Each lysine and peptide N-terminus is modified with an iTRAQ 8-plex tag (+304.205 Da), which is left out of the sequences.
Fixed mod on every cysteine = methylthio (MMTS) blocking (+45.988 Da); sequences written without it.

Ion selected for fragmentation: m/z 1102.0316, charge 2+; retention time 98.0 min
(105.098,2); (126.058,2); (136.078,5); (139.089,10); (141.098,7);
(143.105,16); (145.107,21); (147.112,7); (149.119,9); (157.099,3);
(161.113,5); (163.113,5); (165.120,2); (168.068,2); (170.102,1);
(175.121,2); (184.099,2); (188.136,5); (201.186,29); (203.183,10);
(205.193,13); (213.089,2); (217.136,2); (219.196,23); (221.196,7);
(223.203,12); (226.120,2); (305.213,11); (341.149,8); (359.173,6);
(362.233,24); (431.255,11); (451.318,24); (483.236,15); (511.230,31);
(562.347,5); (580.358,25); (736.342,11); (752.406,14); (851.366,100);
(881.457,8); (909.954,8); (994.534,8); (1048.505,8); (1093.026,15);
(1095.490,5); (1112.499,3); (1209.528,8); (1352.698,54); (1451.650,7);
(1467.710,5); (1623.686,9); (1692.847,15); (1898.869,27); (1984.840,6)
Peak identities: cleaved tag = 305.213, int PFN = 359.173, b1 = 362.233, y1 = 451.318, a2 = 483.236, b2 = 511.230, y2-H2O = 562.347, y2 = 580.358, b4 = 736.342, y4 = 752.406, b5 = 851.366, y5 = 881.457, y6 = 994.534, p-H2O++ = 1093.026, b7 = 1095.490, b8 = 1209.528, y9 = 1352.698, b10 = 1451.650, y10 = 1467.710, b12 = 1623.686, y12 = 1692.847
Likeliest peptide: GCPQDPFNLEGDEK, probability 99%
Modifications: only the fixed ones | Formula: C80[13C]14H147N23[15N]2O31S2 | Precursor mass error: -2.7 ppm | Bond coverage: 10 of 13 | Order not fixed by the main ion series: P3-Q4, P6-F7, G11-D12

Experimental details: Species in the dataset: Lupinus albus and Lupinus mutabilis. Sample details: material: embryonic axes; time: 96 h in vitro culture; medium: Heller medium. enzyme=trypsin. Data were collected on Q Exactive.